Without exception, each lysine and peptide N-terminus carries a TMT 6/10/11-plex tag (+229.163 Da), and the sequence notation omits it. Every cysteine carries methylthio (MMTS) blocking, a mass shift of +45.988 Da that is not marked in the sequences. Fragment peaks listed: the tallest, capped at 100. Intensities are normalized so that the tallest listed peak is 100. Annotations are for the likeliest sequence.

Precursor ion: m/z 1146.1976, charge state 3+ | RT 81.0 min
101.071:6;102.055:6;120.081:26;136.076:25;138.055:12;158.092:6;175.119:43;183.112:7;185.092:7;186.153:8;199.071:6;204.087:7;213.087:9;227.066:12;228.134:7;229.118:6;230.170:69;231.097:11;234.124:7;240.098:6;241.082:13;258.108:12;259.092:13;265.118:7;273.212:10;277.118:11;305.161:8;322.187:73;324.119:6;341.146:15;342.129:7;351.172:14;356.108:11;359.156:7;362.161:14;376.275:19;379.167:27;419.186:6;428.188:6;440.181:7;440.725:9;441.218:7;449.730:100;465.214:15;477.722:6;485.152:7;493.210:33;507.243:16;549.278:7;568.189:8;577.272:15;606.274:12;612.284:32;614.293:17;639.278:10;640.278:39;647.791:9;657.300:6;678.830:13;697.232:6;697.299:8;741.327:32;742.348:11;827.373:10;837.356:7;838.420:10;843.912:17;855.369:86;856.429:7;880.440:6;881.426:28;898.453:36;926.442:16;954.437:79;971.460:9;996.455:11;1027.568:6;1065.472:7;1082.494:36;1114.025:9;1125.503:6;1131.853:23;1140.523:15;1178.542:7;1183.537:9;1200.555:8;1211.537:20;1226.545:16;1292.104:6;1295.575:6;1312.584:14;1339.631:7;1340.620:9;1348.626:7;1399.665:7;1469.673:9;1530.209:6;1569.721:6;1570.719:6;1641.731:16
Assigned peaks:
101.071  imm(Q)
102.055  imm(E)
120.081  imm(F)
136.076  imm(Y)
158.092  y1-NH3
175.119  y1
213.087  internal ET-H2O
228.134  internal VQ
229.118  internal EV
230.170  cleaved tag
231.097  internal ET
240.098  internal QE-H2O
258.108  internal QE
265.118  internal TY
277.118  internal FE
305.161  y2-NH3
322.187  y2
341.146  internal QET-H2O
351.172  a1
359.156  internal QET
379.167  b1
440.181  internal YFE
440.725  y6-H2O²⁺
441.218  y6-NH3²⁺
449.730  y6²⁺
465.214  a2
493.210  b2
507.243  y7²⁺
577.272  internal QRYE
612.284  a3
614.293  y4
640.278  b3
678.830  y10²⁺
741.327  b4
827.373  a5
837.356  b5-H2O
855.369  b5
880.440  y6-H2O
881.426  y6-NH3
898.453  y6
926.442  a6
954.437  b6
996.455  y7-NH3
1065.472  b7-NH3
1082.494  b7
1125.503  y8-NH3
1140.523  precursor-NH3³⁺
1183.537  a8
1211.537  b8
1226.545  y9-NH3
1312.584  b9
1339.631  y10-NH3
1348.626  y21²⁺
1569.721  y12-NH3
1570.719  y12-NH3 M+1
Peptide call: CNFTNVQETYFEVTELTEDQRYEFR (prob. 99%)
PTMs: only the fixed ones
Elemental formula: C148[13C]4H223N36[15N]O50S2
Calculated monoisotopic mass: 3435.5590 Da
Error: +3.5 ppm
Explained intensity: 74%
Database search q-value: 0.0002
Taxon: Mus musculus
Measured neutral mass: 3435.571 Da
Order taken from the database: Y10-E15, L16-E18, Q20-R21, Y22-E23

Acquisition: Organism(s): Mus musculus. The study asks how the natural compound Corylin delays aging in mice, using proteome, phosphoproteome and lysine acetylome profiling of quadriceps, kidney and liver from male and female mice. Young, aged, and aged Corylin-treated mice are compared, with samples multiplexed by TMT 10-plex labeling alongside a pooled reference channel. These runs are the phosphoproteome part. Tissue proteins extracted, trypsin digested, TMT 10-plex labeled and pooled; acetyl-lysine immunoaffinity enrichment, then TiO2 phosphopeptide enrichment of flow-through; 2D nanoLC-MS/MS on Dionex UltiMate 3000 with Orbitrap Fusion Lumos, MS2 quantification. Experimental condition: strain: C57BL/6J; material: quadriceps muscle; extract: TiO2 phosphopeptide enrichment (acetyl-lysine flow-through); sex: male; mixed groups: young, aged, aged + Corylin, pooled reference. The digesting enzyme was trypsin. Run on Orbitrap Fusion Lumos.